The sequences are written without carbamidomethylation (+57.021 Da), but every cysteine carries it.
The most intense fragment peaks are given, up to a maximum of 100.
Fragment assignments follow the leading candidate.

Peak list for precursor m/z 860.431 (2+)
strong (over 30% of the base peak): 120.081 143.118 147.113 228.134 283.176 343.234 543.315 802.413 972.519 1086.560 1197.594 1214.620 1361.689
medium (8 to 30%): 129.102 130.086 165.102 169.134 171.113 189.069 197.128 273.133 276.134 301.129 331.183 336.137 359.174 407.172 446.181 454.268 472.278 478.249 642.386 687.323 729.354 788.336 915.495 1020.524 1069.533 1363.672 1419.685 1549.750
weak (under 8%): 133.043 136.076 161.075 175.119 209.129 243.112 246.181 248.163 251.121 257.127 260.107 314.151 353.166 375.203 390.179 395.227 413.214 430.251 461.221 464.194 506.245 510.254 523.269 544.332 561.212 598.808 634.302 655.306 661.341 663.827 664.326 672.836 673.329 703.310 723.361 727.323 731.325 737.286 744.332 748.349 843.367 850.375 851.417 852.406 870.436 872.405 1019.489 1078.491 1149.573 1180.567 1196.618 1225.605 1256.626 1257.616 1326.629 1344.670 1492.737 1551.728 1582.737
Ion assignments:
  147.113 y1 +K
  246.181 y2 +V
  343.234 y3 +P
  472.278 y4 +E
  543.315 y5 +A
  642.386 y6 +V
  802.413 y7 +C
  915.495 y8 +I
  972.519 y9 +G
  1086.560 y10 +N
  1214.620 y11 +Q
  1361.689 y12 +F
  1492.737 y13 +M
  1549.750 y14 +G
  171.113 b2 +AV
  228.134 b3 +G
  359.174 b4 +M
  506.245 b5 +F
  634.302 b6 +Q
  748.349 b7 +N
  1078.491 b10 +GIC
  129.102 y1-H2O
  130.086 y1-NH3
  454.268 y4-H2O
  478.249 y9-NH3 2+
  1069.533 y10-NH3
  1196.618 y11-H2O
  1197.594 y11-NH3
  598.808 y11-H2O 2+
  1344.670 y12-NH3
  672.836 y12-NH3 2+
  731.325 b7-NH3
  788.336 b8-NH3
  143.118 a2
  161.075 int GM-CO
  169.134 int PV-CO
  189.069 int GM
  197.128 int PV
  260.107 int CV
  276.134 int FQ
  336.137 int GMF
  390.179 int FQN
  407.172 int MFQ
  413.214 int QNGI
  120.081 Imm-F
  133.043 Imm-C(cam)
Sequence: AVGMFQNGICVAEPVK (0.99)
Monoisotopic mass: 1718.8484 Da; Intensity explained: 73%; Cleavages seen: 14 of 15; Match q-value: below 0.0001; Stretches of unproven order: A1-V2
Likely co-fragmented peptide: HYYSGEIFNVDFTK (2+), giving y2 248.163, b2 301.129, y3 395.227, b3 464.194, y4 510.254, b6 737.286, b7 850.375, y7 870.436, y12 1419.685, y13 1582.737

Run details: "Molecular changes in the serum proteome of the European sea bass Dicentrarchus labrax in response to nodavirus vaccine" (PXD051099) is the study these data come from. The sample was taken from Dicentrarchus labrax. Experimental condition: material: blood serum. Protein cleavage by trypsin. Mass spectrometer: Orbitrap Exploris 480.